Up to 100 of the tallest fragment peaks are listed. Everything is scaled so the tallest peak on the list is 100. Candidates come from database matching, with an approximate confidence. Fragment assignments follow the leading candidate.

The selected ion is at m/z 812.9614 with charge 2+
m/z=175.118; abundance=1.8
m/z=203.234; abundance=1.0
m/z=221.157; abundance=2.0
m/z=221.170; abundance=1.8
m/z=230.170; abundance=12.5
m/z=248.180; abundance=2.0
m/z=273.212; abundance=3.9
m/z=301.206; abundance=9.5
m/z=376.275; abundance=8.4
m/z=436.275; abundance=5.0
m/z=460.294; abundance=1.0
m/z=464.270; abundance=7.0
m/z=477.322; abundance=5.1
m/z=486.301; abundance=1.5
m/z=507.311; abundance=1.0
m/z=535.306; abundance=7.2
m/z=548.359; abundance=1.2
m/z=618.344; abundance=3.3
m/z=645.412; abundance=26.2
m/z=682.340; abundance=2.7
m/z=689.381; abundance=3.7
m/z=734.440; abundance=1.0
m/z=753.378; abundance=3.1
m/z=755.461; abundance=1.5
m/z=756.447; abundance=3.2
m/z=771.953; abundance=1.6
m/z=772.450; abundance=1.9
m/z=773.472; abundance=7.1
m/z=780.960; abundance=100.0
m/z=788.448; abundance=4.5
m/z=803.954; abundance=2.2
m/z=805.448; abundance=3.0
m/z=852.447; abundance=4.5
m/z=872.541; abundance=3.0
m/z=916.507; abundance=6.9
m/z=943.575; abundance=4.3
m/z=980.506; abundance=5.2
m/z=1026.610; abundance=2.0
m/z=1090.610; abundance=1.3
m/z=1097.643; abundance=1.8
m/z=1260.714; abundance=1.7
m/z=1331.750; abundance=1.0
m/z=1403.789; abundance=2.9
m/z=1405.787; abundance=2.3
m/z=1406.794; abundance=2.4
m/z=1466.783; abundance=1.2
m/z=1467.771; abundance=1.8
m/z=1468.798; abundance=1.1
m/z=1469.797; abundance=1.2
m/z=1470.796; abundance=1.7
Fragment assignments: 376.275: y(1), 477.322: y(2), 548.359: y(3), 645.412: y(4), 773.472: y(5), 872.541: y(6), 943.575: y(7), 1090.610: y(8), 301.206: b(1), 464.270: b(2), 535.306: b(3), 682.340: b(4), 753.378: b(5), 852.447: b(6), 980.506: b(7), 460.294: y(2)-17, 755.461: y(5)-18, 756.447: y(5)-17, 1026.610: y(8)-64, 1097.643: y(9)-64, 1260.714: y(10)-64, 618.344: b(4)-64, 689.381: b(5)-64, 788.448: b(6)-64, 916.507: b(7)-64, 273.212: a(1), 436.275: a(2), 507.311: a(3), 780.960: parent-64^2, 803.954: parent-18^2, 230.170: tag ion
Proposed peptide: (tmt)-AYAM(ox)AVQPATK(tmt) - 99%
Precursor mass error: +1.4 ppm | Intensity explained: 88% | Backbone bonds with an ion: 10 of 10 | Neutral mass: 1623.908 Da | Order taken from the database: none

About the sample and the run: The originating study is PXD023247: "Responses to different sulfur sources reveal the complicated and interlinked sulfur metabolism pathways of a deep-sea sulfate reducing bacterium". Origin (species): Oceanidesulfovibrio marinus. Experimental condition: run type: fraction series; strain: CS1; material: cells. Digestion enzyme: trypsin. Data were collected with HCD fragmentation on Q Exactive Plus.